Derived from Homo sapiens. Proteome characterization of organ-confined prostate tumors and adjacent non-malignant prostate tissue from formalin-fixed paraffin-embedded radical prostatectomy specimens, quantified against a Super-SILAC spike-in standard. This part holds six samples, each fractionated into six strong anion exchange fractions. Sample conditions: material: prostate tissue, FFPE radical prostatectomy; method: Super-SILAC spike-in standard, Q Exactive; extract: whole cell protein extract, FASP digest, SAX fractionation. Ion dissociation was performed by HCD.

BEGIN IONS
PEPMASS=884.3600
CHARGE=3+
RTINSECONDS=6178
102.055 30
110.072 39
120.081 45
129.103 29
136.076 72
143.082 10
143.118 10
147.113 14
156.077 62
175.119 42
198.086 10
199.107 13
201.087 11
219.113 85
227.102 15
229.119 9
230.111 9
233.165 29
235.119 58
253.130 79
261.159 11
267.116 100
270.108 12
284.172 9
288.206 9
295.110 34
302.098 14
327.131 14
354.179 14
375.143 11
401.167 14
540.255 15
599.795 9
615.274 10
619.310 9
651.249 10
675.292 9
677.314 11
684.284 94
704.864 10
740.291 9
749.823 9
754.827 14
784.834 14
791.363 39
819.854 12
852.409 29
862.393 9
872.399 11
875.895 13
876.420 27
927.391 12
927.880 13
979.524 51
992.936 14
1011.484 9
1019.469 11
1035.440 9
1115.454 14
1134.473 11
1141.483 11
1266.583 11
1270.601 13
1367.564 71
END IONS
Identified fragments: 156.08 [y1 +H] | 253.13 [y2 +P] | 354.18 [y3 +T] | 540.26 [y4 +W] | 677.31 [y5 +H] | 1141.48 [y9] | 1367.56 [y11 +PE] | 684.28 [y11²⁺] | 819.85 [y14²⁺ +AAE] | 927.39 [y17²⁺ +GSA] | 1035.44 [y19²⁺ +SQ(deam)] | 295.11 [b2 +YM] | 235.12 [y2-H2O] | 651.25 [b6-H2O] | 267.12 [a2] | 143.08 [AA internal] | 199.11 [TP internal] | 201.09 [AE internal] | 227.10 [EP internal] | 102.06 [imm. E] | 110.07 [imm. H] | 120.08 [imm. F] | 136.08 [imm. Y]
Hits:
1. YMGTESQ(deam)GSAAAEPEDDSFHWTPH (tentative)
2. YMGTESQGSAAAEPEDDSFHWTPH via the M+1 peak (tentative)
The extra dalton could be deamidation or an isotope peak.
Protein match: Transport and Golgi organization protein 1 homolog (MIA3, Q5JRA6)
Location: 886-909
Organism: Homo sapiens
Observed mass: 2650.058 Da